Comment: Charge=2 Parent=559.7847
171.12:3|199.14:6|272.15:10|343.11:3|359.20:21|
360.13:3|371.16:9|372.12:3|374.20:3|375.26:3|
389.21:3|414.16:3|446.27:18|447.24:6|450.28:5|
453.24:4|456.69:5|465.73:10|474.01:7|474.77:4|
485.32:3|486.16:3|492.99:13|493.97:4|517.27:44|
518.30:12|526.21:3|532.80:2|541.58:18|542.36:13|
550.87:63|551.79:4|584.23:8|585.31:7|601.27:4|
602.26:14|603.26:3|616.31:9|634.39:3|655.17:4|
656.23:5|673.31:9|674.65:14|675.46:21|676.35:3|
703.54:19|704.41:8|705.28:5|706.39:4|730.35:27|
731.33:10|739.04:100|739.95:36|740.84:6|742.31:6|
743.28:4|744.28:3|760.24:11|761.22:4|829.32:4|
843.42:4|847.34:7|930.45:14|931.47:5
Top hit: GMSINVASSPR
Confidence: 0.99
Chemical formula: C45H79N15O16S
Theoretical neutral mass: 1117.5550 Da
Intensity explained: 50%
Backbone bonds with an ion: 8 of 10
Taxon: Ceratopteris richardii
Fragment annotation:
171.12  b2-H2O
272.15  y2
359.20  y3
360.13  y3 isotope
371.16  b4-H2O
372.12  b4-H2O isotope
389.21  b4
446.27  y4
447.24  y4 isotope
465.73  y9^2
517.27  y5
518.30  y5 isotope
550.87  parent-H2O^2
584.23  b6-H2O
602.26  b6
603.26  b6 isotope
616.31  y6
656.23  b7-NH3
673.31  b7
730.35  y7
731.33  y7 isotope
742.31  b8-H2O
760.24  b8
761.22  b8 isotope
829.32  b9-H2O
843.42  y8
847.34  b9
930.45  y9
931.47  y9 isotope

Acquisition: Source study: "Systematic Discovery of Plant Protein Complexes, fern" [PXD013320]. The origin of the sample is Ceratopteris richardii. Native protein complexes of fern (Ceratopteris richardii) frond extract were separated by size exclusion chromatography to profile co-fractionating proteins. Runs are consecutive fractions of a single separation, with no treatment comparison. The digestion used trypsin. The instrument was Orbitrap Fusion. Fragment masses are of low resolution, good to about 0.5 m/z.